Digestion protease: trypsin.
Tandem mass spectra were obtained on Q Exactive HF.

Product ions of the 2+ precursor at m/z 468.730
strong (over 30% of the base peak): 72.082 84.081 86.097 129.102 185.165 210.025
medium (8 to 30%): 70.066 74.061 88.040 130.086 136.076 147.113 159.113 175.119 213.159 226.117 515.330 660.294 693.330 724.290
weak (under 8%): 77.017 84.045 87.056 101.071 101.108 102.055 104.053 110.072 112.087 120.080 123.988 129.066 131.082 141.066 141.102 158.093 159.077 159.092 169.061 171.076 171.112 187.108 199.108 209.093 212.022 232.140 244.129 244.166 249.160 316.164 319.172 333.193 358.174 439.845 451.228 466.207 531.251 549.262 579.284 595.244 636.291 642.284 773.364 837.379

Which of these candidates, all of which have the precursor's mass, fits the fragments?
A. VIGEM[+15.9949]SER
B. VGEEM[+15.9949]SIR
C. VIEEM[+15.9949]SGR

Answer: C
Matched fragment ions of the b and y series: 4 for A, 2 for B and 8 for C.

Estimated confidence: probable, 90%
Interpreted peaks:
- 175.12: y1
- 232.14: y2
- 319.17: y3
- 466.21: y4
- 595.24: y5
- 724.29: y6
- 837.38: y7
- 213.16: b2
- 158.09: y1-NH3
- 531.25: y5-CH4SO
- 660.29: y6-CH4SO
- 185.17: a2
- 72.08: immonium V
- 84.05: immonium E-H2O
- 86.10: immonium L/I
- 102.06: immonium E
- 104.05: immonium M
- 112.09: immonium R-NH3